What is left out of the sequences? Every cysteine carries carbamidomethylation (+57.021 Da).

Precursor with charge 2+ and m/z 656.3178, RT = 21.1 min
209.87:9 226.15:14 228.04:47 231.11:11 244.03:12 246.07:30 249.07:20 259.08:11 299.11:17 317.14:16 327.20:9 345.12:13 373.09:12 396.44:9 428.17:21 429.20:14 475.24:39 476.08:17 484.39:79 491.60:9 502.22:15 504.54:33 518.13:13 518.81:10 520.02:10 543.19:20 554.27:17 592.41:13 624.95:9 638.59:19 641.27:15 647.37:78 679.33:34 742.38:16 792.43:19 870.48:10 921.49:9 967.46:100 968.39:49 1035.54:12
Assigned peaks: y(2)+ +NR[Label:13C(6)15N(4)] at 299.11, y(3)+ +E at 428.17, y(4)+ +D at 543.19, y(5)+ +K[Label:13C(6)15N(2)] at 679.33, y(6)+ +I at 792.43, y(7)+ +E at 921.49, y(8)+ +N at 1035.54, b(2)-H2O+ at 259.08, b(3)-H2O+ at 373.09, b(4)-H2O+ at 502.22, a(2)+ at 249.07, prec-H2O++ at 647.37
Call: EFNEIK[Label:13C(6)15N(2)]DENR[Label:13C(6)15N(4)] [0.99]
Modifications: a heavy SILAC label on K6 and a heavy SILAC label on R10 | Molecular formula: C42[13C]12H84N10[15N]6O21 | Calculated mass: 1310.6222 Da | Bonds covered: 7 of 9 | Source protein: ATF/CREB activator 2 (CST6, P40535) | Protein positions: 456-465 | Observed mass: 1310.621 Da

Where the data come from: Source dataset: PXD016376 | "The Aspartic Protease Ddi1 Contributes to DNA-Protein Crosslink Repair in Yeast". Sample: Saccharomyces cerevisiae. Conditions of this sample: material: chromatin fraction. Proteins were cut into peptides with trypsin. The fragmentation method was HCD, and the measurements were made on Orbitrap Fusion. The fragment scans are low resolution (about ±0.5 m/z).